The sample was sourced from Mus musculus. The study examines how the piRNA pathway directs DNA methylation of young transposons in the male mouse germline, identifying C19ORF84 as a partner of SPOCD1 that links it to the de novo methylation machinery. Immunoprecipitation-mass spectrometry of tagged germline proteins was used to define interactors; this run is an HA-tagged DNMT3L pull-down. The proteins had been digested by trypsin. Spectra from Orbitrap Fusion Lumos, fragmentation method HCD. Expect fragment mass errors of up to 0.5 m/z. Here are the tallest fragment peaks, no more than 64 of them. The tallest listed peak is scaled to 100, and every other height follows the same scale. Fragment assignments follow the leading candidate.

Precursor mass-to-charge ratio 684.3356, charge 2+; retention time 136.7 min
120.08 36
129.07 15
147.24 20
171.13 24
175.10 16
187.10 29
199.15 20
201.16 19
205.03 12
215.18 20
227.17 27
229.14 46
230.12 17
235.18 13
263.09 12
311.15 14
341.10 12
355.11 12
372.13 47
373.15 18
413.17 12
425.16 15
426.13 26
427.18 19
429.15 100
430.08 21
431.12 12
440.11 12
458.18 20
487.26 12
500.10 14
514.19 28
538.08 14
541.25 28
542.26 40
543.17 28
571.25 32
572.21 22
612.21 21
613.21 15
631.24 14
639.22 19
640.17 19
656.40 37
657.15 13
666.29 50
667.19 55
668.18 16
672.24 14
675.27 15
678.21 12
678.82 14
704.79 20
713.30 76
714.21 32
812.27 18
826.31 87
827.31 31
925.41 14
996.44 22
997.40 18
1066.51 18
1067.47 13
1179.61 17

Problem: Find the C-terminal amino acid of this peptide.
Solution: Arginine, symbol R.

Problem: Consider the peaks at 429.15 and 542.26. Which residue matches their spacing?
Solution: The two peaks differ by 113.11; this matches leucine or isoleucine (L/I), residue mass 113.08.

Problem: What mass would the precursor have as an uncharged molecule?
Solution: Mass (neutral) 1366.657 Da, computed as (m/z − 1.00728) × 2.

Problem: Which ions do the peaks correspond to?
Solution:
mz,ion
175.10,y1 +R
426.13,y4 +GPP
541.25,y5 +D
656.40,y6 +D
713.30,y7 +G
826.31,y8 +L
996.44,y10 +GL
372.13,b3 +[-17.0265]-QLM[+15.9949]
429.15,b4 +G
542.26,b5 +L
639.22,y6-NH3
355.11,b3-NH3
925.41,b9-NH3
514.19,a5
675.27,p-H2O++
430.08,b4 isotope
714.21,y7 isotope

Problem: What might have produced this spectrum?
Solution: [-17.0265]-QLM[+15.9949]GLLGDDGPPR
Reliability: confident, 99%